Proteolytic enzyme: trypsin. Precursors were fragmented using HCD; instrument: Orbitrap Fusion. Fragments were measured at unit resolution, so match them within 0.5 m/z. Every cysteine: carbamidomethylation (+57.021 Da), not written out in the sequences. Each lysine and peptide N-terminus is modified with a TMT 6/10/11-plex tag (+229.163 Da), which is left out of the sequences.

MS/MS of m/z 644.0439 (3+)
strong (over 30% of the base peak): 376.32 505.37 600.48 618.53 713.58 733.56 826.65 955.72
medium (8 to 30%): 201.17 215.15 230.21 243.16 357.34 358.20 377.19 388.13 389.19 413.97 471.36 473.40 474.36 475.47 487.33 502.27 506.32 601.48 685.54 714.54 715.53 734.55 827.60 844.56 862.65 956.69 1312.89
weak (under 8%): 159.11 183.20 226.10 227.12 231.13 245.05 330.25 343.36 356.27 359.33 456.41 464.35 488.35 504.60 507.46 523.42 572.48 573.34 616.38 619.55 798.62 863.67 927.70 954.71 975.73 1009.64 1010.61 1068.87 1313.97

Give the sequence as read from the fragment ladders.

The precursor has m/z 644.0439 and charge 3+, which gives a neutral mass of 1929.110 Da.

The y-ion series, read from the C-terminus, with a start of 19.018 (water plus a proton):
y1 376.32: +357.30 = K(+229.16)
y2 505.37: +129.05 = E
y3 618.53: +113.16 = L/I
y4 733.56: +115.03 = D
y5 862.65: +129.09 = E
y6 975.73: +113.08 = L/I
The last y ion falls 954.39 short of MH+, which corresponds to a gap that this step does not resolve

b ladder from the N-terminus, baseline proton = 1.007:
b1 358.20: +357.19 = Q with the terminal +229.16
b2 471.36: +113.16 = L/I
b3 600.48: +129.12 = E
b5 826.65: +226.17 = a gap (could be E + P, or L/I + L/I, in either order)
b6 955.72: +129.07 = E
b7 1068.87: +113.15 = L/I
b9 1312.89: +244.02 = a gap (could be D + E, or F + P, or L/I + M, or M(+15.99) + P, in either order)
The whole peptide (MH+ - H2O) lies 599.22 above the last b ion, matching a gap that this step does not resolve

These steps get as far as QLE[226.17 Da]ELEDLEK, leaving the gaps open. L stands for leucine or isoleucine, which have the same mass.

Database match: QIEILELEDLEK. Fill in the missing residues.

226.17 Da is IL, whose residues add up to 226.168.
Whole peptide: calculated 1929.108 Da, measured 1929.110.

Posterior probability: 99%
Peaks accounted for:
* 955.72 = b6
* 713.58 = b4 or b10 2+
* 505.37 = y2
* 376.32 = y1
* 600.48 = b3
* 826.65 = b5
* 733.56 = y4
* 618.53 = y3
* 862.65 = y5
* 358.20 = b1
* 956.69 = b6 isotope
* 827.60 = b5 isotope
* 506.32 = y2 isotope
* 487.33 = y2-H2O
* 844.56 = y5-H2O
* 471.36 = b2
* 1312.89 = b9
* 734.55 = y4 isotope
* 377.19 = y1 isotope
* 685.54 = a4
* 357.34 = b4 2+
* 413.97 = b5 2+
* 975.73 = y6
* 863.67 = y5 isotope
* 1068.87 = b7
* 1313.97 = b9 isotope
* 619.55 = y3 isotope
* 798.62 = a5
* 572.48 = a3